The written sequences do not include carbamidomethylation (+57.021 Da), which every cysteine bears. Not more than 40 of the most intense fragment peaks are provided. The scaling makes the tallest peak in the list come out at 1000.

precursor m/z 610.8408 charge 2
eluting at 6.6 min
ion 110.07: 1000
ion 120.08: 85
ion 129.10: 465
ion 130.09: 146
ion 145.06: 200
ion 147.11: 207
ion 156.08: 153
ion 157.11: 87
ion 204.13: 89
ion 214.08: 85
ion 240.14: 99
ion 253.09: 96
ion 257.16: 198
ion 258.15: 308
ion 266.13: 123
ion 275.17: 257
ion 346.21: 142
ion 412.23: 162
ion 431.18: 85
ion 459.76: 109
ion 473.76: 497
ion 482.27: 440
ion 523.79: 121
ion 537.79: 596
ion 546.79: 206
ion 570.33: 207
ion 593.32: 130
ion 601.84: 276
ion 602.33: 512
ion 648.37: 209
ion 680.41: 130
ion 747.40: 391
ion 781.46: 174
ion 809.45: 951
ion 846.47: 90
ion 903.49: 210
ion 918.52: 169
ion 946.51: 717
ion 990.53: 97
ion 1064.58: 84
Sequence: RPEILAEHQK
Conf.: 99%
Competing matches: none
Calculated monoisotopic mass: 1219.6673 Da
Intensity explained: 69%
Backbone bonds with an ion: 5 of 9
Taxon: Saccharomyces cerevisiae
Observed mass: 1219.667 Da
Peptide ends: one end was not made by the enzyme
Residues the ladder does not order: P2-A6
Peak labels:
m/z 110.07: imm(H)
m/z 129.10: y1-18
m/z 130.09: y1-17
m/z 147.11: y1
m/z 257.16: y2-18
m/z 258.15: y2-17
m/z 266.13: internal HQ
m/z 275.17: y2
m/z 412.23: y3
m/z 473.76: b8(2+)
m/z 523.79: y9-18(2+)
m/z 537.79: b9(2+)
m/z 601.84: precursor-18(2+)
m/z 602.33: precursor-17(2+)
m/z 680.41: b6
m/z 781.46: a7
m/z 809.45: b7
m/z 918.52: a8
m/z 946.51: b8
m/z 1064.58: y9

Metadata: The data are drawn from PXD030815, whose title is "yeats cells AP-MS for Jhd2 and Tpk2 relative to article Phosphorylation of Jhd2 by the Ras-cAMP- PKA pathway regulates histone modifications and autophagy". The sample was prepared from Saccharomyces cerevisiae. Proteolytic enzyme: trypsin. Instrument = Q Exactive HF; fragmentation = HCD.